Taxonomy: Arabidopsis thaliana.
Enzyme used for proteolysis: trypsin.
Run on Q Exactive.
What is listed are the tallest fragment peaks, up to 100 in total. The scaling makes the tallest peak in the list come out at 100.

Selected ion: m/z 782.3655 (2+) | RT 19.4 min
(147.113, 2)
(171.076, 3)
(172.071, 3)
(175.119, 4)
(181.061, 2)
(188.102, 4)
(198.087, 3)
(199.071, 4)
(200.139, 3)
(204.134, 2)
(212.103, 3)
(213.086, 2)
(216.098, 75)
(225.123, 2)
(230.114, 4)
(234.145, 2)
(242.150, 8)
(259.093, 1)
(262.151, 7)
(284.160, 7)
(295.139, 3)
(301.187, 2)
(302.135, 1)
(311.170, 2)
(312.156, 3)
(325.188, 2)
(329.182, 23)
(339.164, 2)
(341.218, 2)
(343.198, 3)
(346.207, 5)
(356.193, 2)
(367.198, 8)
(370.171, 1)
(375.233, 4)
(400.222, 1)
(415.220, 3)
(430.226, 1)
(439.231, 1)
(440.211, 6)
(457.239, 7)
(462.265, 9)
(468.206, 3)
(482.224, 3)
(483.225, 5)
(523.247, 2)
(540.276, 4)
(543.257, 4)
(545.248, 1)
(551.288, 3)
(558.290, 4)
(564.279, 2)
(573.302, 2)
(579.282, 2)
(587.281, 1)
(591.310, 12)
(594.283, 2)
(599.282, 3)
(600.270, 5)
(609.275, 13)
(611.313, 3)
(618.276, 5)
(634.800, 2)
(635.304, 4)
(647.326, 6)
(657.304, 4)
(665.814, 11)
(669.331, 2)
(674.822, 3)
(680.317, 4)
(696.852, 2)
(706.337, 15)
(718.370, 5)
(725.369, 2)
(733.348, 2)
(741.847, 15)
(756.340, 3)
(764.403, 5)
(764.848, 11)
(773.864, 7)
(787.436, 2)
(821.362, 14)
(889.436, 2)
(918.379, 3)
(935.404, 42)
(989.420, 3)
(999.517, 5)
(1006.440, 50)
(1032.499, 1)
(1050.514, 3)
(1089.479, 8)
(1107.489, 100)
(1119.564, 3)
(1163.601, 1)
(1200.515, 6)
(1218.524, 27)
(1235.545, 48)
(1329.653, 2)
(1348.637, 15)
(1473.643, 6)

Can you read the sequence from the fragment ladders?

Precursor: m/z 782.3655; charge: 2+; neutral mass: 1562.716 Da.

y series (read from the C-terminus; start 19.018, water plus a proton):
y1 175.119: +156.101 = R
y2 262.151: +87.032 = S
y3 375.233: +113.082 = L/I
y4 462.265: +87.032 = S
y5 591.310: +129.045 = E
y6 706.337: +115.027 = D
y7 821.362: +115.025 = D
y8 935.404: +114.042 = N
y9 1006.440: +71.036 = A
y10 1107.489: +101.049 = T
y11 1235.545: +128.056 = Q
y12 1348.637: +113.092 = L/I
Delta (MH+ - last y): 215.09 = a gap that could be N + T, or Q + S

b ladder, read from the N-terminal end, beginning with a proton (1.007):
b2 216.098: +215.091 = a gap that could be N + T, or Q + S
b3 329.182: +113.084 = L/I
b4 457.239: +128.057 = Q
b5 558.290: +101.051 = T

From these steps alone: [215.091 Da]LQTANDDESLSR. L is written for L/I.

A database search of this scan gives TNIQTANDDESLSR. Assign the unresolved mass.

215.091: TN, 215.091 by calculation
The whole peptide comes to 1562.717 Da, against 1562.716 measured.

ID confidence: almost certain, 99%
Fragment matches:
- 175.119: y1
- 262.151: y2
- 375.233: y3
- 462.265: y4
- 591.310: y5
- 706.337: y6
- 821.362: y7
- 935.404: y8
- 468.206: y8^2
- 1006.440: y9
- 1107.489: y10
- 1235.545: y11
- 618.276: y11^2
- 1348.637: y12
- 674.822: y12^2
- 216.098: b2
- 329.182: b3
- 457.239: b4
- 558.290: b5
- 573.302: y5-H2O
- 918.379: y8-NH3
- 989.420: y9-NH3
- 1089.479: y10-H2O
- 545.248: y10-H2O^2
- 1218.524: y11-NH3
- 609.275: y11-H2O^2
- 665.814: y12-H2O^2
- 198.087: b2-H2O
- 199.071: b2-NH3
- 311.170: b3-H2O
- 312.156: b3-NH3
- 439.231: b4-H2O
- 440.211: b4-NH3
- 540.276: b5-H2O
- 611.313: b6-H2O
- 188.102: a2
- 301.187: a3
- 212.103: internal-QT-H2O
- 230.114: internal-QT
- 242.150: internal-IQ
- 325.188: internal-IQT-H2O
- 343.198: internal-IQT
- 356.193: internal-NIQ